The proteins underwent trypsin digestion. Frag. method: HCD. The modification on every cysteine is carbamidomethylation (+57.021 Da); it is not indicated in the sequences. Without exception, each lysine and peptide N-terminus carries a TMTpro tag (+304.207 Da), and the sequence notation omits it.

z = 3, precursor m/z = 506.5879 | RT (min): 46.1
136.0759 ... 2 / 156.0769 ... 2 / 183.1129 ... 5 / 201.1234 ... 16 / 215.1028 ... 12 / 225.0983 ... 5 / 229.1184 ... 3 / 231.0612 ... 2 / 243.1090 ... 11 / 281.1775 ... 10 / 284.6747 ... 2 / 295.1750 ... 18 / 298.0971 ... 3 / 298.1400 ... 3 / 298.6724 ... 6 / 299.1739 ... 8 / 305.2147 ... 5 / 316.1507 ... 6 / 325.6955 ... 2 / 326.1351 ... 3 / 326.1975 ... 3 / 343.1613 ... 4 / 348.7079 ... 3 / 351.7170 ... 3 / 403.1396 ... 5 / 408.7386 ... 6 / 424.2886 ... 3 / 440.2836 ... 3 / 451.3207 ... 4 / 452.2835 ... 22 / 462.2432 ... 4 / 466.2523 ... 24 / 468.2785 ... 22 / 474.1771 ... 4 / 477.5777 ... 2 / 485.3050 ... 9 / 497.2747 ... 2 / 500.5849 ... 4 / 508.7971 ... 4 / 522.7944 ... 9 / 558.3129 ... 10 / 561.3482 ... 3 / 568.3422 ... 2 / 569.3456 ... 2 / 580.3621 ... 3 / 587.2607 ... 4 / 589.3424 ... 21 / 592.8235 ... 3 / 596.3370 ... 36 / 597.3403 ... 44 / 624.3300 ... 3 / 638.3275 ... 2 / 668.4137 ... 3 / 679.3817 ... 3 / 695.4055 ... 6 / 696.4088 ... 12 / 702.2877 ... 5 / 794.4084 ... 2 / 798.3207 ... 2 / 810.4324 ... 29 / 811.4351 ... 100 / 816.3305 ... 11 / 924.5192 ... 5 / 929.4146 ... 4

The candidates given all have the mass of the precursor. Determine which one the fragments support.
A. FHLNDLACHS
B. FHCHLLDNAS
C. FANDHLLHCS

Option A.

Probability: 99%
Annotation:
y2-18: 225.0983
y2: 243.1090
b2^2+: 295.1750
tag ion: 305.2147
int(LND): 343.1613
b3^2+: 351.7170
y3: 403.1396
b4^2+: 408.7386
a1: 424.2886
b1: 452.2835
b5^2+: 466.2523
y4: 474.1771
p-18^3+: 500.5849
b6^2+: 522.7944
b7^2+: 558.3129
a2: 561.3482
y5: 587.2607
b2: 589.3424
b8^2+: 638.3275
y6: 702.2877
y7-18: 798.3207
y7: 816.3305
y8: 929.4146